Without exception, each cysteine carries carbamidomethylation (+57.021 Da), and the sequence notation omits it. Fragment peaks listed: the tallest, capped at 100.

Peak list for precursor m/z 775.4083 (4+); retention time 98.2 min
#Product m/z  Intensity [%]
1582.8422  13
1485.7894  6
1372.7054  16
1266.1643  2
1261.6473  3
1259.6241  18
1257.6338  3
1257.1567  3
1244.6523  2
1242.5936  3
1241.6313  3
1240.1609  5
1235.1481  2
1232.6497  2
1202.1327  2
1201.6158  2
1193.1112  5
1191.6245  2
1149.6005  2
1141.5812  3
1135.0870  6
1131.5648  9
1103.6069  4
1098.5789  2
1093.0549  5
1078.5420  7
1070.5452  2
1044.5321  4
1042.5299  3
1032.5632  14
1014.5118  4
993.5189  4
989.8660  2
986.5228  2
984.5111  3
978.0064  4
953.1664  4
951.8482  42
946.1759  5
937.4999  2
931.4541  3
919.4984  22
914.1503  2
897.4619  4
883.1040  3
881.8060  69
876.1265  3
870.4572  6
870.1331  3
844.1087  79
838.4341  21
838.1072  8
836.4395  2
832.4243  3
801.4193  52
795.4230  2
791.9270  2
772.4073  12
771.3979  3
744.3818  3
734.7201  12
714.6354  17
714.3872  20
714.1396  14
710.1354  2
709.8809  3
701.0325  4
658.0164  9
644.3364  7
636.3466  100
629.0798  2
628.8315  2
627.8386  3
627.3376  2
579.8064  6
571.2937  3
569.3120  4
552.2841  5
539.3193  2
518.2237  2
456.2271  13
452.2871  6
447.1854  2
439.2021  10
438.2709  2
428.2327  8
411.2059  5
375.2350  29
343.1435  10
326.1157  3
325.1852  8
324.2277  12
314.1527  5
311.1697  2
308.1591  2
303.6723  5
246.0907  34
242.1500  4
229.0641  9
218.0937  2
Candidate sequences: {"MNPLIQSLTESQLRTDIPNFRPGDTVR": "99%"}
Elemental formula: C133H220N40O43S
Monoisotopic mass: 3097.5979 Da
Error: +2.0 ppm
Share of listed intensity explained: 74%
Cleavages seen: 16 of 26
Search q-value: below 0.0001
Protein: Large ribosomal subunit protein bL19 (rplS, Q8DTP5)
Protein positions: 1-27
Neutral mass: 3097.604 Da
Peak identities:
218.0937	a2
229.0641	b2-NH3
242.1500	int(IQ)
246.0907	b2
324.2277	int(PLI)
325.1852	int(NPL)
326.1157	b3-NH3
343.1435	b3
375.2350	y3
428.2327	a4
438.2709	int(NPLI)
439.2021	b4-NH3
452.2871	int(PLIQ)
456.2271	b4
539.3193	int(PLIQS)
552.2841	b5-NH3
569.3120	b5
571.2937	y10-NH3++
579.8064	y10++
627.3376	y11-H2O++
627.8386	y11-NH3++
636.3466	y11++
644.3364	y6
658.0164	y17+++
701.0325	y18+++
714.1396	y25++++
714.3872	y25++++ iso1
714.6354	y25++++ iso2
734.7201	y19+++
744.3818	y13++
772.4073	y20+++
801.4193	y21+++
844.1087	y22+++
870.4572	b23+++
881.8060	y23+++
919.4984	y24+++
951.8482	y25+++
978.0064	y17-NH3++
986.5228	y17++
989.8660	y26+++
1042.5299	y18-NH3++
1044.5321	y9-NH3
1093.0549	y19-NH3++
1141.5812	y10-NH3
1149.6005	y20-NH3++
1193.1112	y21-NH3++
1201.6158	y21++

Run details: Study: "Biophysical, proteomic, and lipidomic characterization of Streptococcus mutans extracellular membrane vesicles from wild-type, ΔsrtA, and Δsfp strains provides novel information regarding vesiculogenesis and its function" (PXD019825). Organism: Streptococcus mutans serotype C. Protease used: trypsin. Spectra from Q Exactive HF.